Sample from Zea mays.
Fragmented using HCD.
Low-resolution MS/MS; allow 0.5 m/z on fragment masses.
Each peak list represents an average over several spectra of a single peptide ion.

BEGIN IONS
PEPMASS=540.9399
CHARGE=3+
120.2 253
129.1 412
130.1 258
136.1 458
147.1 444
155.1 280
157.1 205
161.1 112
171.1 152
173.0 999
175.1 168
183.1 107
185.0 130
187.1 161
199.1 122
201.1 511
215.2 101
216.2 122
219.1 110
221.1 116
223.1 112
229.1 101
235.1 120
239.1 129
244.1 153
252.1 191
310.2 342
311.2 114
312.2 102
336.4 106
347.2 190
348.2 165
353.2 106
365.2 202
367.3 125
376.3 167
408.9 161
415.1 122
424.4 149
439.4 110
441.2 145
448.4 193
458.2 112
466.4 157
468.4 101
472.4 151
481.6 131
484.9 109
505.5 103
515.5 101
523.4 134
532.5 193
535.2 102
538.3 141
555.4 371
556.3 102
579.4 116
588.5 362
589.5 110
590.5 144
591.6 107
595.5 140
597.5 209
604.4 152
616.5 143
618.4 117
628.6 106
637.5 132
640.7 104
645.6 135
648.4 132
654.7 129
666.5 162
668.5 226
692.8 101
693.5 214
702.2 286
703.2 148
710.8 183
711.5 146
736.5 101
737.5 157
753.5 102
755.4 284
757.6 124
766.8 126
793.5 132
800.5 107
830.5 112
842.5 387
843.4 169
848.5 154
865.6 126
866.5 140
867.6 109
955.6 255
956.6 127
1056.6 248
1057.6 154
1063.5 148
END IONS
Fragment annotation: 129.1: y1-H2O, 136.1: Imm-Y, 147.1: y1, 173.0: a2, 183.1: b2-H2O, 201.1: b2, 310.2: y2, 441.2: y3, 538.3: y4-NH3, 555.4: y4, 556.3: y4 M+1, 588.5: y10-H2O++, 597.5: y10++, 668.5: y5, 710.8: y12++, 755.4: y6, 842.5: y7, 843.4: y7 M+1, 866.5: b8, 955.6: y8, 956.6: y8 M+1, 1056.6: y9, 1057.6: y9 M+1
Possible identities:
1. AELNHTLSSINMYK | secure, 99%
PTMs: none; Calculated mass: 1619.7977 Da; Cleavages seen: 11 of 13